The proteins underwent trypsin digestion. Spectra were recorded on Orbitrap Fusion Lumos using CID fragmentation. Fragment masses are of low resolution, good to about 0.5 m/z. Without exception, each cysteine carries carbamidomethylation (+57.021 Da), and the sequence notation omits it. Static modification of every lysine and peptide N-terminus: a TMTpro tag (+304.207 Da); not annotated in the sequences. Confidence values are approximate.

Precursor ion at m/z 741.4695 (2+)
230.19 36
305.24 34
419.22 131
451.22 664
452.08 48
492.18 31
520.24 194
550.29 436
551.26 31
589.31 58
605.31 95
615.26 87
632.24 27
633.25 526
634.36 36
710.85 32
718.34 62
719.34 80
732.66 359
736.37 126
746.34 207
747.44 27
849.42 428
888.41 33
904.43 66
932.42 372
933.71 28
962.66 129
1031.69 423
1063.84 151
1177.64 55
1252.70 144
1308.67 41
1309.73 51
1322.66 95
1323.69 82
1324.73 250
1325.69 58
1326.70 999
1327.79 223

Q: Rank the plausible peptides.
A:
1. NTILWVK	99%

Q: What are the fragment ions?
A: 451.22 [y1 +K] | 550.29 [y2 +V] | 736.37 [y3 +W] | 849.42 [y4 +L] | 962.66 [y5 +I] | 419.22 [b1 +N] | 520.24 [b2 +T] | 633.25 [b3 +I] | 746.34 [b4 +L] | 932.42 [b5 +W] | 1031.69 [b6 +V] | 719.34 [y3-NH3] | 615.26 [b3-H2O] | 492.18 [a2] | 605.31 [a3] | 904.43 [a5] | 732.66 [precursor-H2O++] | 452.08 [y1 isotope] | 551.26 [y2 isotope] | 634.36 [b3 isotope] | 747.44 [b4 isotope]

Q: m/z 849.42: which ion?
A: m/z 849.42, ion y4, the last 4 residues (LWVK), charge 1+.

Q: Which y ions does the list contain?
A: y1, y2, y3, y4 and y5.

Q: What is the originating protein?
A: Titin (TTN, Q8WZ42), residues 29810 to 29816.